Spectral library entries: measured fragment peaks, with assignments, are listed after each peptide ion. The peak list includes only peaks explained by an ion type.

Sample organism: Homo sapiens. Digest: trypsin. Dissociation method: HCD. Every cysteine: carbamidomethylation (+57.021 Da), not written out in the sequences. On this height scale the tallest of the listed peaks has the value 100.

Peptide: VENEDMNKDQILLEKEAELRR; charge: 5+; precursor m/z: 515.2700
175.12/18 "y1"
201.12/57 "a2"
216.10/14 "internal EN-CO"
222.66/25 "y3²⁺"
226.08/17 "internal EN-H2O"
227.07/4 "internal ED-H2O"
229.12/27 "b2"
244.09/19 "internal EN"
245.08/4 "internal ED"
322.70/9 "y5²⁺"
359.12/5 "internal NED"
381.89/10 "y9³⁺"
387.22/5 "y6²⁺"
419.58/14 "y10³⁺"
444.31/4 "y3"
451.27/26 "y7²⁺"
457.28/3 "y11³⁺"
457.61/4 "y11³⁺ iso1"
506.78/8 "y8-H2O²⁺"
538.31/6 "y13³⁺"
563.81/4 "y9-NH3²⁺"
572.33/96 "y9²⁺"
581.01/9 "y14³⁺"
581.34/11 "y14³⁺ iso1"
602.26/4 "b10²⁺"
619.02/15 "y15³⁺"
628.87/100 "y10²⁺"
662.70/16 "y16³⁺"
685.41/30 "y11²⁺"
701.04/42 "y17³⁺"
740.94/8 "y12-NH3²⁺"
744.06/18 "y18³⁺"
749.44/12 "y12²⁺"
749.94/14 "y12²⁺ iso1"
756.40/3 "y6-NH3"
782.07/4 "y19³⁺"
798.44/3 "y13-NH3²⁺"
806.96/26 "y13²⁺"
871.00/7 "y14²⁺"
928.03/5 "y15²⁺"
Probability correct: 0.99

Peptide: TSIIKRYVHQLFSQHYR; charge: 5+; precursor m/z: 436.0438
110.07/74 "immonium H"
120.08/86 "immonium F"
136.08/63 "immonium Y"
161.09/42 "a2"
173.13/90 "internal SI-CO"
175.12/46 "y1"
189.09/19 "b2"
201.12/26 "internal SI"
238.13/42 "y3²⁺"
266.13/12 "internal HQ"
301.13/6 "internal HY"
338.18/100 "y2"
345.67/23 "y5²⁺"
405.87/5 "y9³⁺"
410.20/6 "y6-H2O²⁺"
419.20/26 "y6²⁺"
458.22/6 "y3-NH3"
475.24/94 "y3"
530.77/23 "y8-H2O²⁺"
531.27/28 "y8-NH3²⁺"
540.82/11 "b9-H2O²⁺"
549.83/6 "b9²⁺"
586.28/18 "y4-NH3"
587.99/14 "y13³⁺"
603.30/27 "y4"
625.68/20 "y14³⁺"
626.01/34 "y14³⁺ iso1"
673.31/22 "y5-NH3"
690.34/79 "y5"
837.40/49 "y6"
950.49/28 "y7"
Probability correct: 0.99

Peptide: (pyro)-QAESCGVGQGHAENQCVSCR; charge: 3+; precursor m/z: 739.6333
101.07/3 "immonium Q"
102.06/18 "immonium E"
110.07/6 "immonium H"
133.04/14 "immonium C(cam)"
155.08/11 "a2"
167.09/3 "internal GH-CO"
175.12/8 "y1"
183.08/20 "b2"
186.09/3 "internal GQ"
189.09/4 "internal ES-CO"
195.09/8 "internal GH"
199.07/10 "internal ES-H2O"
217.08/10 "internal ES"
218.06/6 "internal CG"
230.06/5 "internal SC-H2O"
248.07/9 "internal SC"
266.12/3 "internal GHA"
284.12/7 "a3"
305.09/5 "internal SCG"
312.12/37 "b3"
317.13/5 "internal CGV"
335.15/5 "y2"
371.16/8 "a4"
380.17/6 "internal GQGH"
381.14/15 "b4-H2O"
399.15/34 "b4"
404.16/3 "internal SCGV"
422.18/30 "y3"
521.25/14 "y4"
541.17/13 "b5-H2O"
559.18/3 "b5"
598.19/4 "b6-H2O"
616.20/12 "b6"
630.76/8 "y10²⁺"
650.76/4 "y11-NH3²⁺"
659.27/26 "y11²⁺"
681.28/19 "y5"
714.30/3 "y12-H2O²⁺"
714.79/6 "y12-NH3²⁺"
742.81/7 "y13-H2O²⁺"
743.30/16 "y13-NH3²⁺"
751.81/100 "y13²⁺"
792.84/3 "y14-NH3²⁺"
801.35/15 "y14²⁺"
809.34/8 "y6"
820.85/4 "y15-H2O²⁺"
821.35/14 "y15-NH3²⁺"
829.86/66 "y15²⁺"
901.36/8 "y16-NH3²⁺"
909.87/17 "y16²⁺"
923.38/12 "y7"
953.39/11 "y17²⁺"
1052.42/15 "y8"
1123.46/20 "y9"
1317.54/3 "y11"
Probability correct: 0.99

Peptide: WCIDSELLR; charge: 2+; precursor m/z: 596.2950
102.06/8 "immonium E"
112.09/3 "immonium R-NH3"
133.04/7 "immonium C(cam)"
159.09/100 "immonium W"
175.12/24 "y1"
288.20/6 "y2"
319.12/10 "a2"
347.12/18 "b2"
401.29/8 "y3"
445.19/2 "internal IDSE"
530.33/6 "y4"
617.36/36 "y5"
732.39/52 "y6"
845.47/53 "y7"
988.47/2 "y8-NH3"
1005.50/34 "y8"
Probability correct: 0.99